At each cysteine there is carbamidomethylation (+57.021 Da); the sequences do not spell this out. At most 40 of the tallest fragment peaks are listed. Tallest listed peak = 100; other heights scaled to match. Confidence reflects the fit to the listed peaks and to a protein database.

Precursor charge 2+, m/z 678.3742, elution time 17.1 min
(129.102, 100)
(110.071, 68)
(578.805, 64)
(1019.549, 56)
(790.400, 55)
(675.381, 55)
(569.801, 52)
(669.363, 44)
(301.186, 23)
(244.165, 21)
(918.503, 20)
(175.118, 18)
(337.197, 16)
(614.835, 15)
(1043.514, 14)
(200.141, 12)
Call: KAHTKDGLGFGPK (99%)
Mods: none
Elemental formula: C61H98N18O17
Calculated mass: 1354.7357 Da
Precursor mass error: -1.4 ppm
Explained intensity: 92%
Cleavages seen: 7 of 12
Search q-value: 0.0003
Measured neutral mass: 1354.734 Da
Ion assignments: y1-H2O = 129.102, immonium H = 110.071, y11++ = 578.805, y10 = 1019.549, y8 = 790.400, y7 = 675.381, y11-H2O++ = 569.801, precursor-H2O++ = 669.363, y3 = 301.186, y2 = 244.165, y9 = 918.503, b3 = 337.197, b2 = 200.141

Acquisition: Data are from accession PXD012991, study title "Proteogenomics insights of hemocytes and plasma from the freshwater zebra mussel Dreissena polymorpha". In terms of species, the sample is from Dreissena polymorpha. Protein digestion was performed with trypsin. The instrument was Q Exactive.